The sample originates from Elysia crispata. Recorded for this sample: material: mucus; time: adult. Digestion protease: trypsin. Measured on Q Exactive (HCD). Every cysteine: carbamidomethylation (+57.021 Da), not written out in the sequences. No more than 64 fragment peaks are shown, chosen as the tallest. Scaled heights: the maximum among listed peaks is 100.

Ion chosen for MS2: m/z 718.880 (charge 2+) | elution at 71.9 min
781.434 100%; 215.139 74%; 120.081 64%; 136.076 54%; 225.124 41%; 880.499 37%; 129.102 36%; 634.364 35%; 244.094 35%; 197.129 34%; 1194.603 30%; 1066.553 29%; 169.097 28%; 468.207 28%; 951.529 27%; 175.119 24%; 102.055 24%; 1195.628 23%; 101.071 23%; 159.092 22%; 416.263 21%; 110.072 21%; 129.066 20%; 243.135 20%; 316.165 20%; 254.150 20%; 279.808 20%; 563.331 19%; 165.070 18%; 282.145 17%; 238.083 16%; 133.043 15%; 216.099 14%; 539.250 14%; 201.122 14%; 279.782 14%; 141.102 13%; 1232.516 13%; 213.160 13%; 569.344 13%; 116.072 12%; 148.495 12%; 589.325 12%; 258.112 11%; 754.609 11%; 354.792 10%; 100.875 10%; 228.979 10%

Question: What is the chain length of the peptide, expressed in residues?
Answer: 13 amino acid residues.

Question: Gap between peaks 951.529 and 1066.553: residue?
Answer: gap=115.024; residue=aspartate (D); residue mass=115.027

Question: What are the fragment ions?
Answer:
101.071 → immonium Q
102.055 → a1
120.081 → immonium F
129.066 → int(GA)
175.119 → y1
215.139 → a2
225.124 → b2-H2O
243.135 → b2
244.094 → int(GAD)
282.145 → b3-H2O
416.263 → y3
468.207 → b5-H2O
539.250 → b6-H2O
563.331 → y4
634.364 → y5
781.434 → y6
880.499 → y7
951.529 → y8
1066.553 → y9
1194.603 → y11

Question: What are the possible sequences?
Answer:
- ELGADAVFAFQLR	firm, 99%